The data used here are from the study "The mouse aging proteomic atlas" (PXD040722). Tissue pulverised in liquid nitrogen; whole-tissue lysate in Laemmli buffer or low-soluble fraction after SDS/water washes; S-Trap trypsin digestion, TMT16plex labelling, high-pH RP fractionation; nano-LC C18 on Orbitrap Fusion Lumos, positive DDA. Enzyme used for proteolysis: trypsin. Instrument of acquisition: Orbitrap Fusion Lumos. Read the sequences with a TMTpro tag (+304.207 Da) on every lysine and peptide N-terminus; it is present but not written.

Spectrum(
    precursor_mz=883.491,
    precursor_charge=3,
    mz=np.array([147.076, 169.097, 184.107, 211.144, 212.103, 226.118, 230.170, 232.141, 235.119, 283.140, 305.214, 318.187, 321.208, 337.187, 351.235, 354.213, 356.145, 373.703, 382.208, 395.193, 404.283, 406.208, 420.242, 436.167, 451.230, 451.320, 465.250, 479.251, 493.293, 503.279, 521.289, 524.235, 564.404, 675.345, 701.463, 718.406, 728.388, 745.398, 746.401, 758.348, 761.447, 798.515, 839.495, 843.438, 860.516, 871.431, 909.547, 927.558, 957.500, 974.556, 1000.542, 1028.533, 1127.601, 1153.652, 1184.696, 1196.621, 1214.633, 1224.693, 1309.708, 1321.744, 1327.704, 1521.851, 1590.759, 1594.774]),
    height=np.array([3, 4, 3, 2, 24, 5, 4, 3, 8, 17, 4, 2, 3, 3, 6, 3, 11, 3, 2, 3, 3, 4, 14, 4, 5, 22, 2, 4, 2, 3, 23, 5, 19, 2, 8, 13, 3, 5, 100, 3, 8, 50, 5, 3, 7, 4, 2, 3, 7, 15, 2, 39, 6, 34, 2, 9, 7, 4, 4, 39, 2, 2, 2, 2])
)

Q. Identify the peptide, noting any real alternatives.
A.
1. DTPQPNAVSIPAPEEPHLK | 0.99

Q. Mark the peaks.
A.
y1 451.32
y2 564.40
y3 701.46
y3(2+) 351.24
y4 798.52
y5 927.56
y7 1153.65
y8 1224.69
y9 1321.74
y11 1521.85
b1 420.24
b2 521.29
b4 746.40
b6 957.50
b7 1028.53
b8 1127.60
b9 1214.63
y5-H2O 909.55
b2-H2O 503.28
b4-H2O 728.39
b9-H2O 1196.62
b10-H2O 1309.71
a2 493.29
a4 718.41
a7 1000.54
int(PA) 169.10
int(PN-CO) 184.11
int(IP) 211.14
int(PN) 212.10
int(PQ) 226.12
int(PH) 235.12
int(PNA) 283.14
int(PEE) 356.15
int(PNAV) 382.21
int(PAPE) 395.19
int(PAPEE) 524.24
cleaved tag 305.21